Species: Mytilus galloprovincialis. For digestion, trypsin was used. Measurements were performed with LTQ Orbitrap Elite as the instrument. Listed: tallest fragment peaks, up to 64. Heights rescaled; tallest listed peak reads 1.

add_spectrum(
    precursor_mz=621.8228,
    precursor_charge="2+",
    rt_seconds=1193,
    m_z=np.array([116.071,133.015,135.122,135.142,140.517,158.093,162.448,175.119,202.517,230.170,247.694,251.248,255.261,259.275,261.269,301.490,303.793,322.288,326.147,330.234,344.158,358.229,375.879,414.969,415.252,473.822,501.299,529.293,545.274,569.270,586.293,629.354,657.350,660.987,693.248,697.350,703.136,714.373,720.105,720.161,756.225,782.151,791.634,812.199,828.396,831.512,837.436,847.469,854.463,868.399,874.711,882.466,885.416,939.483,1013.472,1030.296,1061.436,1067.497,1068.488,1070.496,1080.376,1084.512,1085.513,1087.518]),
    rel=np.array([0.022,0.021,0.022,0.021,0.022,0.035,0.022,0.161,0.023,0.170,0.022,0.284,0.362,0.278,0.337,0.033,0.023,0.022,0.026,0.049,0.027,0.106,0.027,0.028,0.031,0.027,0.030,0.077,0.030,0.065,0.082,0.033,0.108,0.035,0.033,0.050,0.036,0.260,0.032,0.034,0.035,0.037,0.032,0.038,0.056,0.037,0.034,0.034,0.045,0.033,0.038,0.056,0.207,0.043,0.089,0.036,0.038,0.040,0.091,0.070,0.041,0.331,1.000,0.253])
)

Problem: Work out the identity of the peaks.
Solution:
- 175.119: y1
- 586.293: y6
- 828.396: y8
- 885.416: y9
- 358.229: b1
- 415.252: b2
- 529.293: b3
- 657.350: b4
- 714.373: b5
- 882.466: b7
- 939.483: b8
- 158.093: y1-NH3
- 344.158: y3-NH3
- 569.270: y6-NH3
- 697.350: b5-NH3
- 330.234: a1
- 501.299: a3
- 629.354: a4
- 854.463: a7
- 230.170: tag ion

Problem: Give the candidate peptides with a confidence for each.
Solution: [TMT6plex]-QGNQGPAGER
Est. probability: 99%

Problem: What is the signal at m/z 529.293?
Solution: At m/z 529.293: b3, corresponding to the first 3 residues (QGN), charge 1+.

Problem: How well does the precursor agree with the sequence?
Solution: The computed m/z is 621.8231; the error is therefore -0.4 ppm.

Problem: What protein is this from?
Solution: Collagen, type V/XI/XXIV/XXVII, alpha (MGAL_10B040765, A0A8B6G747), residues 1032 to 1041.